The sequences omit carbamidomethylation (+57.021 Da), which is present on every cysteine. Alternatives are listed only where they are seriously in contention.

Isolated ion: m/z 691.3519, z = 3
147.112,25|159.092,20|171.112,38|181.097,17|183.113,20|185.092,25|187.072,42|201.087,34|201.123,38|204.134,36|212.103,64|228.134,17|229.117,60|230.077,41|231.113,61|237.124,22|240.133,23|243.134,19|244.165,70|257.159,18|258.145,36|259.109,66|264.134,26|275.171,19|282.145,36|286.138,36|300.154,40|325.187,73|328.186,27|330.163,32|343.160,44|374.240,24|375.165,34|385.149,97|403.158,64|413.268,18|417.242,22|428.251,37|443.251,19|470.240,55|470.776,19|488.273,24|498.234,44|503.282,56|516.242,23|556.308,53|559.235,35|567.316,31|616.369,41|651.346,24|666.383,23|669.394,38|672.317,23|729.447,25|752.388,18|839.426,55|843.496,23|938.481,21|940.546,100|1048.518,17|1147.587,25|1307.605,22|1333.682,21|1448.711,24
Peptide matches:
* [Gln->pyro-Glu]-QFGSIGEVAEMPNLIEVQK | high
Modifications: cyclisation to pyroglutamate on the N-terminus | Molecular formula: C92H146N22O30S | Mass error: +2.1 ppm | Bond coverage: 11 of 18 | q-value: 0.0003 | Precursor neutral mass: 2071.034 Da
Fragment matches: 147.112 = y1, 231.113 = a2, 257.159 = y2-18, 258.145 = y2-17, 259.109 = b2, 275.171 = y2, 282.145 = internal IGE-18, 286.138 = internal GEV, 300.154 = internal IGE, 325.187 = internal PNL, 374.240 = y3, 375.165 = a4, 385.149 = b4-18, 403.158 = b4, 470.776 = y8^2+, 498.234 = b5-18, 503.282 = y4, 516.242 = b5, 567.316 = internal PNLIE, 616.369 = y5, 666.383 = internal PNLIEV, 729.447 = y6, 843.496 = y7, 940.546 = y8

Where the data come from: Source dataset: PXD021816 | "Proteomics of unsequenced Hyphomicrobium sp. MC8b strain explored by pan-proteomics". Sample from Hyphomicrobium sp. MC8b. The protease used was trypsin. The experiment used Q Exactive HF as its mass spectrometer.